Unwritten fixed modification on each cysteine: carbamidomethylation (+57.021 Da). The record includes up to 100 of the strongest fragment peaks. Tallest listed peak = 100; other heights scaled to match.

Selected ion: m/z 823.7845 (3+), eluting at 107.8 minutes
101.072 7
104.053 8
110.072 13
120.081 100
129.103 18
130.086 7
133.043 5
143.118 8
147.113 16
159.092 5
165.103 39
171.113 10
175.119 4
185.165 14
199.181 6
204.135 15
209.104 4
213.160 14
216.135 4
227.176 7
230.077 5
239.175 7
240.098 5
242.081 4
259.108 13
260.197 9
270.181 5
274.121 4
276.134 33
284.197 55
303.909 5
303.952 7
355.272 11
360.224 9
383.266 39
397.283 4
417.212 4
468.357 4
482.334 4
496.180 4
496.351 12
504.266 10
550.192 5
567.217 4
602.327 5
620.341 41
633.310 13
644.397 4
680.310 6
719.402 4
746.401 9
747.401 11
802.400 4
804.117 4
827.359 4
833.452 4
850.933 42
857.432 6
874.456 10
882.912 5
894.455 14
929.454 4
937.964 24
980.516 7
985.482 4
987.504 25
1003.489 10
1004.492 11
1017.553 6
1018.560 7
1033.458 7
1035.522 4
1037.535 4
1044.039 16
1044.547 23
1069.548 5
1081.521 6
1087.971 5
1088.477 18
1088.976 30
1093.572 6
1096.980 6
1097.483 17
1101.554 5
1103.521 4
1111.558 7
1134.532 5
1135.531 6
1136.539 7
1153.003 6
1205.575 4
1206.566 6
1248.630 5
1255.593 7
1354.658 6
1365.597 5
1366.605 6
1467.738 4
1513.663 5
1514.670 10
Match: GLIVIVSSPGGLQHMFNVPYGVGK [0.99]
Mods: none | Chemical formula: C114H181N29O30S | Precursor mass error: +2.7 ppm | Explained intensity: 55% | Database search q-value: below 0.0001 | Protein's organism: Mus musculus | Order taken from the database: G1-L2, G10-Q13, P19-Y20, G21-V22
What each peak is: imm(Q) at 101.072, imm(M) at 104.053, imm(H) at 110.072, imm(F) at 120.081, y1-H2O at 129.103, y1-NH3 at 130.086, a2 at 143.118, y1 at 147.113, b2 at 171.113, internal IV-CO at 185.165, internal LI-CO at 199.181, y2 at 204.135, internal IV at 213.160, internal LI at 227.176, b3 at 284.197, a4 at 355.272, y4 at 360.224, b4 at 383.266, internal VPYG at 417.212, a5 at 468.357, b5 at 496.351, y6 at 620.341, y7 at 719.402, y15++ at 802.400, y8 at 833.452, y16++ at 850.933, y17++ at 894.455, y18-NH3++ at 929.454, y18++ at 937.964, y9 at 980.516, y19++ at 987.504, y20-NH3++ at 1035.522, y20++ at 1044.039, y20++ isotope at 1044.547, y21++ at 1093.572, y10 at 1111.558, y11 at 1248.630

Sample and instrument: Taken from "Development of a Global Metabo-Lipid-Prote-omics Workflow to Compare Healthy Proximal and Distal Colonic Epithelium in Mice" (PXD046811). Sample from Mus musculus. Sample conditions: genotype: wild type; health: healthy. Digested with trypsin. Acquired on Q Exactive HF-X with HCD.